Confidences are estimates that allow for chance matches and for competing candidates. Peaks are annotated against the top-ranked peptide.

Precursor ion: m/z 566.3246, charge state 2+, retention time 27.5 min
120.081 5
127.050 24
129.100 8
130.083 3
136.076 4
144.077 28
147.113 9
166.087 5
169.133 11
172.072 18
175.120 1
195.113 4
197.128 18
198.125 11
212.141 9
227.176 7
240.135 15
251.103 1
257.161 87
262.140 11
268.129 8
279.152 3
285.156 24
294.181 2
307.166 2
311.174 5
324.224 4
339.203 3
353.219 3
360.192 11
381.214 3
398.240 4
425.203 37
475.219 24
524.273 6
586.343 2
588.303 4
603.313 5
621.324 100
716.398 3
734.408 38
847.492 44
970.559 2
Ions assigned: 136.076 immonium Y; 144.077 a1; 147.113 y1; 169.133 PV-CO internal; 172.072 b1; 197.128 PV internal; 227.176 II internal; 257.161 a2; 262.140 y2; 268.129 b2-NH3; 285.156 b2; 360.192 PVY internal; 381.214 b3-NH3; 398.240 b3; 425.203 y3; 475.219 PVYD internal; 524.273 y4; 603.313 y5-H2O; 621.324 y5; 716.398 y6-H2O; 734.408 y6; 847.492 y7
Peptide: [Carbamidomethyl]-NIILPVYDK
Estimated confidence: high, 85%
Other contenders: something unlisted - very low, 15%
Calculated monoisotopic mass: 1130.6336 Da
Mass error: +1.0 ppm
Matched intensity: 81%
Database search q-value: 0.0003
Protein: Apolipoprotein B-100 (APOB, P04114)
Taxon: Homo sapiens
Order taken from the database: none

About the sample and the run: The sample was sourced from Homo sapiens. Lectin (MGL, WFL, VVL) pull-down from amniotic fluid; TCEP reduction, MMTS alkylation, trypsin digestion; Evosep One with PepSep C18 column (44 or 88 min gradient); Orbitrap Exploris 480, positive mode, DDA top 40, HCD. Sample details: material: amniotic fluid. Protein cleavage by trypsin. The mass spectrometer was Orbitrap Exploris 480.